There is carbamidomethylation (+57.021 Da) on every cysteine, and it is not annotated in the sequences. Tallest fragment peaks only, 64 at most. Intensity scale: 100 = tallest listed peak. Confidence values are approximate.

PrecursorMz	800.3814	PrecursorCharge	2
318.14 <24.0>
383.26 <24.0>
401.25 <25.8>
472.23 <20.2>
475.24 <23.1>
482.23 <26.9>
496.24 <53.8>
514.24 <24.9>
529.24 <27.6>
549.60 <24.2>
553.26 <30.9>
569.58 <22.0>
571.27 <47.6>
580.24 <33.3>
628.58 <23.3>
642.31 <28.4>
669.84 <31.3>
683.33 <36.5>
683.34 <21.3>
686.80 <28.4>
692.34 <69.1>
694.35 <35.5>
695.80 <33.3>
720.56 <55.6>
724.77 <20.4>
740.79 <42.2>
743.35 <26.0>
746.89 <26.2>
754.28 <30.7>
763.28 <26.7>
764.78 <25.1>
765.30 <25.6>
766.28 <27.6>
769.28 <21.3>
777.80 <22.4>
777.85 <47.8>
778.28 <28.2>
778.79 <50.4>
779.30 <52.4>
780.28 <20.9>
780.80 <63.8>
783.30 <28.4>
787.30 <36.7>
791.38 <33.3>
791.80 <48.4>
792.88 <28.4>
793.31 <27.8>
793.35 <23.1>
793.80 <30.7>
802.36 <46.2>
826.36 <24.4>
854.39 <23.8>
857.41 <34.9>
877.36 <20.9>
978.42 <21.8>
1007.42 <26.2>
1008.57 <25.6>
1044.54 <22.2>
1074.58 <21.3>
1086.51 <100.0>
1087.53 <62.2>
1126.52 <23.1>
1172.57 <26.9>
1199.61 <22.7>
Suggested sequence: TDPSLGATSASFNFGK
ID confidence: 90%
Calculated monoisotopic mass: 1598.7577 Da
Precursor mass error: -5.9 ppm
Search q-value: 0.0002
Observed mass: 1598.748 Da
Order not shown by the fragments: T1-D2, P3-S4, S9-K16
Annotated peaks:
318.14 <24.0> "none"
383.26 <24.0> "none"
401.25 <25.8> "none"
472.23 <20.2> "none"
475.24 <23.1> "none"
482.23 <26.9> "none"
496.24 <53.8> "b5-H2O"
514.24 <24.9> "none"
529.24 <27.6> "none"
549.60 <24.2> "none"
553.26 <30.9> "b6-H2O"
569.58 <22.0> "none"
571.27 <47.6> "b6"
580.24 <33.3> "none"
628.58 <23.3> "none"
642.31 <28.4> "b7"
669.84 <31.3> "none"
683.33 <36.5> "none"
683.34 <21.3> "y14-H2O^2"
686.80 <28.4> "none"
692.34 <69.1> "y14^2"
694.35 <35.5> "none"
695.80 <33.3> "none"
720.56 <55.6> "none"
724.77 <20.4> "none"
740.79 <42.2> "none"
743.35 <26.0> "b8"
746.89 <26.2> "none"
754.28 <30.7> "none"
763.28 <26.7> "none"
764.78 <25.1> "none"
765.30 <25.6> "none"
766.28 <27.6> "none"
769.28 <21.3> "none"
777.80 <22.4> "none"
777.85 <47.8> "none"
778.28 <28.2> "none"
778.79 <50.4> "none"
779.30 <52.4> "none"
780.28 <20.9> "none"
780.80 <63.8> "none"
783.30 <28.4> "none"
787.30 <36.7> "none"
791.38 <33.3> "precursor-H2O^2"
791.80 <48.4> "none"
792.88 <28.4> "none"
793.31 <27.8> "none"
793.35 <23.1> "none"
793.80 <30.7> "none"
802.36 <46.2> "none"
826.36 <24.4> "none"
854.39 <23.8> "none"
857.41 <34.9> "y8"
877.36 <20.9> "none"
978.42 <21.8> "none"
1007.42 <26.2> "none"
1008.57 <25.6> "none"
1044.54 <22.2> "none"
1074.58 <21.3> "none"
1086.51 <100.0> "y11"
1087.53 <62.2> "none"
1126.52 <23.1> "none"
1172.57 <26.9> "none"
1199.61 <22.7> "y12"

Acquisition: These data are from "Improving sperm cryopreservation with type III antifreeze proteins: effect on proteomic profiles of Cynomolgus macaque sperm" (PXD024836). Conditions of this sample: organism: Macaca fascicularis; material: sperm. Protein cleavage by trypsin. Spectra from timsTOF Pro.